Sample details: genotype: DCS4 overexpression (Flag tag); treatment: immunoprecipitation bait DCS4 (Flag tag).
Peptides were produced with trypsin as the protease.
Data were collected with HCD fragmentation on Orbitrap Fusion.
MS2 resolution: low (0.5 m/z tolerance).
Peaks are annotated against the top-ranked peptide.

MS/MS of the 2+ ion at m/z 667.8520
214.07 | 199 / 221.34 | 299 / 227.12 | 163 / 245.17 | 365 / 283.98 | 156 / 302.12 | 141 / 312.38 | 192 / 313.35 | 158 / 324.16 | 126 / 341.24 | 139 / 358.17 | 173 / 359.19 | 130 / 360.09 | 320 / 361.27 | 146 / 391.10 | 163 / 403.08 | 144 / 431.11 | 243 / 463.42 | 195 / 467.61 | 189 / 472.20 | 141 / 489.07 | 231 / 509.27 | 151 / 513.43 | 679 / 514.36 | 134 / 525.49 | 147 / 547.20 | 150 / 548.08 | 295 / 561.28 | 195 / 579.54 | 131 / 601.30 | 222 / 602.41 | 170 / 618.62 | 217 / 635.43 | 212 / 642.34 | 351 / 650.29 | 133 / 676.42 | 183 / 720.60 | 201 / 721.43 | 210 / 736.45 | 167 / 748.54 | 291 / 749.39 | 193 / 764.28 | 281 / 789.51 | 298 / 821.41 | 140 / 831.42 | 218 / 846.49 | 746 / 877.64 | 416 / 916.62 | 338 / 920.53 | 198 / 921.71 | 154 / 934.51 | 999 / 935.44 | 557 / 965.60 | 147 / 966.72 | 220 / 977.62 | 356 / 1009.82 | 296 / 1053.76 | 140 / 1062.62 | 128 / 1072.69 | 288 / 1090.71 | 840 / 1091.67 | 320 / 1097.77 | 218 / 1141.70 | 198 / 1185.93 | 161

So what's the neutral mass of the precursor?
With 1.00728 as the proton mass, (m/z − 1.00728) × 2 = 1333.689 Da.

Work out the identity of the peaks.
934.51 b9 | 1090.71 b11 | 935.44 b9+i | 877.64 b8 | 245.17 y2 | 977.62 y10 | 916.62 b9-H2O | 1091.67 b11+i | 748.54 b7 | 1072.69 b11-H2O | 601.30 b6 | 358.17 b3 | 302.12 y3

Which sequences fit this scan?
1. LPFDAGFEGVGLI (prob. 98%)

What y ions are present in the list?
y2, y3 and y10.